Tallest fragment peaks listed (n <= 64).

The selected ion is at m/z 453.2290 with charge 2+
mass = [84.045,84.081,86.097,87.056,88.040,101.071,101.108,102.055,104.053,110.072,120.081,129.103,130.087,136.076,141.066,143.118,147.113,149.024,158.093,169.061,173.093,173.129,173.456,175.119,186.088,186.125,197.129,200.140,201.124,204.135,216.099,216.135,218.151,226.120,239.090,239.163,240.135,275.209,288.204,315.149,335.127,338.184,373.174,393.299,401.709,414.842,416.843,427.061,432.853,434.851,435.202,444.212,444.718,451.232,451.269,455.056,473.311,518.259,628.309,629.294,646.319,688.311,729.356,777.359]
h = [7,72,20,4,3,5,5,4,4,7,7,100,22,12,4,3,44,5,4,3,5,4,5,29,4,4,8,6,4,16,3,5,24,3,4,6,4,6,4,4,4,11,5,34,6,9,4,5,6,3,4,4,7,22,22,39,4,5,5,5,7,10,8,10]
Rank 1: KMQANDAK
Reliability: 99%
Modified residues: none
Formula: C36H64N12O13S
Calculated mass: 904.4437 Da
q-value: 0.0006
Observed mass: 904.443 Da
Peaks accounted for: 147.11: y1+; 218.15: y2+; 518.26: y5+; 646.32: y6+; 777.36: y7+; 688.31: b6+; 129.10: y1-H2O+; 130.09: y1-NH3+; 200.14: y2-H2O+; 201.12: y2-NH3+; 628.31: y6-H2O+; 629.29: y6-NH3+; 315.15: y6-NH3++; 101.11: a1+; 444.72: prec-NH3++; 84.05: imm(Q-NH3); 84.08: imm(K-NH3); 87.06: imm(N); 88.04: imm(D); 101.07: imm(Q); 104.05: imm(M)

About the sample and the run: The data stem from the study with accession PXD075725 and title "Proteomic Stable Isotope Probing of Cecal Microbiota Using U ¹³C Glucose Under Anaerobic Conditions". Conditions of this sample: organism: mouse cecal microbiota; treatment: 100% U-13C glucose labelling; medium: deoxygenated M9 medium with 0.3 g/L sodium thioglycolate; setting: anaerobic incubation. Digestion enzyme: trypsin. Acquisition: HCD on Orbitrap Fusion Lumos.